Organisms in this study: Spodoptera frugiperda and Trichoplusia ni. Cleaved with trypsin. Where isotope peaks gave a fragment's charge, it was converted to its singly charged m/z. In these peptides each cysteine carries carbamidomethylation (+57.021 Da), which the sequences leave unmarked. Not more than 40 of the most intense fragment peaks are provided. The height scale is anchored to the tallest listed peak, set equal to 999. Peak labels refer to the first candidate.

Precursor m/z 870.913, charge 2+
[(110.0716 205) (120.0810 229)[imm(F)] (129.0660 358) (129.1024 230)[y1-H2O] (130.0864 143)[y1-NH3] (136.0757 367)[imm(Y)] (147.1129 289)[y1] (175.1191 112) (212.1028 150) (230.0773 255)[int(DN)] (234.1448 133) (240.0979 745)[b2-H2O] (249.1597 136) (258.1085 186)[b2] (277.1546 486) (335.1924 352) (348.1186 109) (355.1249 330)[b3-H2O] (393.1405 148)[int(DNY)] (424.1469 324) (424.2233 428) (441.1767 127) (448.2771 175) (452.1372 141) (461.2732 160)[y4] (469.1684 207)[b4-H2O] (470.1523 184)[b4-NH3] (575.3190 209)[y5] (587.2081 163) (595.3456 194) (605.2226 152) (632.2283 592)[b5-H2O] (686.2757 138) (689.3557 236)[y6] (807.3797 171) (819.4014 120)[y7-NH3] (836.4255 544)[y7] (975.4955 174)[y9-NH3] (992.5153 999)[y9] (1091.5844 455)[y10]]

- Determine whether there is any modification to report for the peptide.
  No, nothing to report.

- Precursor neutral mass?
  Subtract 1.00728 from the m/z and multiply the result by 2: 1739.811 Da.

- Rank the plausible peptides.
  1) EQDNYVGVFNNNTVK: 99%

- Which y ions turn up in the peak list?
  y1, y4, y5, y6, y7, y9 and y10.

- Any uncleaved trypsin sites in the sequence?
  The peptide contains none.